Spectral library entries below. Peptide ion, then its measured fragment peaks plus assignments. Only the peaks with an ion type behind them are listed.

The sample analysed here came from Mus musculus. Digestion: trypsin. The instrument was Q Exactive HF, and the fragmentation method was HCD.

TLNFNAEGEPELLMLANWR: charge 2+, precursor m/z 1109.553
159.092[28] W immonium;175.119[52] y1;186.088[26] int NA;187.144[99] a2;197.129[17] b2-H2O;215.139[96] b2;228.135[28] int LN;234.124[65] int NF-CO;262.119[90] int NF;315.130[24] int NAE;
329.182[150] b3;333.156[25] int FNA;361.198[65] y2;376.161[55] int NFN;447.199[41] int NFNA;475.241[103] y3;546.279[175] y4;573.266[60] b5-NH3;590.294[26] b5;643.319[38] b6-H2O;
644.304[71] b6-NH3;659.362[132] y5;661.330[66] b6;772.360[26] b7-H2O;773.347[41] b7-NH3;790.404[176] y6;830.371[19] b8-NH3;903.487[115] y7;958.426[29] b9-H2O;959.414[44] b9-NH3;
976.437[39] b9;1016.572[75] y8;1145.612[19] y9;1224.652[17] y10-H2O;1225.641[22] y10-NH3;1242.667[999] y10;1371.708[97] y11;1428.730[391] y12;1539.758[41] y13-H2O;1557.775[243] y13;
1628.813[167] y14;1742.856[130] y15;1889.926[37] y16
Chance of being right: 99%

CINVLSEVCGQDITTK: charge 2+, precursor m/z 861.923
129.102[677] y1-H2O;130.086[58] y1-NH3;147.113[101] y1;173.129[137] int LS-CO;183.113[106] int LS-H2O;185.165[130] int VL-CO;186.124[234] int NV-CO;187.145[57] int IT-CO;189.106[199] a2;197.129[76] int IT-H2O;
200.140[86] int IN-CO;201.123[146] int LS;213.160[127] int VL;214.119[189] int NV;215.139[65] int IT;217.101[207] b2;228.135[133] int IN;229.119[80] int EV;244.093[58] int QD;248.160[116] y2;
327.203[100] int INV;331.143[999] b3;349.208[269] y3;402.217[213] a4;430.212[604] b4;462.293[132] y4;543.294[59] b5;577.320[118] y5;741.359[57] b7-H2O;762.400[217] y7;
865.409[379] y8;964.479[250] y9;1093.519[152] y10;1180.551[600] y11;1293.635[352] y12
Chance of being right: 99%